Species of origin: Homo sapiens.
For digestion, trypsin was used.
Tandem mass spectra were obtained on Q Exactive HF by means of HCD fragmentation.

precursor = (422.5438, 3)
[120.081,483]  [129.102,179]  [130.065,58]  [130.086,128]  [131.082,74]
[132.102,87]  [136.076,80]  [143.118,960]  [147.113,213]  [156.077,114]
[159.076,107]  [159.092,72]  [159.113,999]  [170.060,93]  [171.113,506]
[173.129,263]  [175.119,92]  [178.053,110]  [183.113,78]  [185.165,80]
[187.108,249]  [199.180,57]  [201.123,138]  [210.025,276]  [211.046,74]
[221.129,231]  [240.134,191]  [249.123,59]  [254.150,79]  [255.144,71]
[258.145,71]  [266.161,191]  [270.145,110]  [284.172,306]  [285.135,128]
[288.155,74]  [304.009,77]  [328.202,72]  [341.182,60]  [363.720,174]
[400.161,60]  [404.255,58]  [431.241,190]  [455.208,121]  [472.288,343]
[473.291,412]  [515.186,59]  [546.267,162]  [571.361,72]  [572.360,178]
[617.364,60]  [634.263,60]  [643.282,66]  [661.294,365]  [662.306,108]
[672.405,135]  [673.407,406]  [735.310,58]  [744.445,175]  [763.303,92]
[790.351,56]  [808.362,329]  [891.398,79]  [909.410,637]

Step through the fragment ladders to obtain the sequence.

At charge 3+, a precursor m/z of 422.5438 gives a neutral mass of 1264.610 Da.

Starting from water plus a proton (19.018), the y series reads from the C-terminus:
y1 147.113: +128.095 = K
y2 284.172: +137.059 = H
y3 431.241: +147.069 = F
y4 546.267: +115.026 = D
y5 661.294: +115.027 = D
y6 808.362: +147.068 = F
y7 909.410: +101.048 = T
From the final y ion to the full peptide (MH+): 356.21 = an unread stretch

b series, read from the N-terminus, starting from a proton (1.007):
b2 171.113: +170.106 = a gap consistent with A + V, or G + L/I
b3 258.145: +87.032 = S

From b 258.145, y 909.410 and the neutral mass: 99.07 = V

The steps fix <170.106>SVTFDDFHK, where a mass stands for residues that they leave open.

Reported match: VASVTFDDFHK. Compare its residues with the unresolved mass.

170.106 Da is VA, whose residues add up to 170.106.
Total: 1264.609 Da calculated, 1264.610 Da from the precursor.

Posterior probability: 99%
Peaks accounted for:
120.081 → imm(F)
129.102 → y1-H2O
130.086 → y1-NH3
131.082 → internal AS-CO
143.118 → a2
147.113 → y1
159.076 → internal AS
159.113 → internal SV-CO
171.113 → b2
173.129 → internal VT-CO
183.113 → internal VT-H2O
187.108 → internal SV
201.123 → internal VT
221.129 → internal TF-CO
240.134 → b3-H2O
249.123 → internal TF
258.145 → b3
266.161 → y2-H2O
270.145 → internal SVT-H2O
284.172 → y2
285.135 → internal FH
288.155 → internal SVT
400.161 → internal DFH
431.241 → y3
455.208 → y7 2+
515.186 → internal DDFH
546.267 → y4
643.282 → y5-H2O
661.294 → y5
790.351 → y6-H2O
808.362 → y6
891.398 → y7-H2O
909.410 → y7